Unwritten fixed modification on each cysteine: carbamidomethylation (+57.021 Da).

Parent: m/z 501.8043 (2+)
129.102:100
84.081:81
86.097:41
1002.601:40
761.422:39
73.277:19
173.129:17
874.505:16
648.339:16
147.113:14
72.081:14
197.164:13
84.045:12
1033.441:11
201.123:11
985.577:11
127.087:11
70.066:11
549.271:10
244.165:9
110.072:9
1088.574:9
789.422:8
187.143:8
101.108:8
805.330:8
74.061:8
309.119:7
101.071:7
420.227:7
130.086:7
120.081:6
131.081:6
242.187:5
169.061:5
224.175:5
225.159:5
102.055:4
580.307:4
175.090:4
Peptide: KLLVECLK - 0.99
PTMs: only the fixed ones
Molecular formula: C45H83N11O12S
Theoretical neutral mass: 1001.5943 Da
Measured neutral mass: 1001.594 Da
Annotation:
mz,ion
147.113,y1
420.227,y3
549.271,y4
648.339,y5
761.422,y6
874.505,y7
242.187,b2
129.102,y1-H2O
130.086,y1-NH3
224.175,b2-H2O
225.159,b2-NH3
101.108,a1
1002.601,precursor
72.081,immonium V
84.045,immonium E-H2O
84.081,immonium K-NH3
86.097,immonium L/I
102.055,immonium E

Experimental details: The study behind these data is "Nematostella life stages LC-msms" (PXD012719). The sample analysed here came from Nematostella vectensis. Protein digestion was performed with trypsin. The instrument used was Q Exactive. Fragment m/z values are singly charged equivalents where a charge could be assigned, and as recorded otherwise.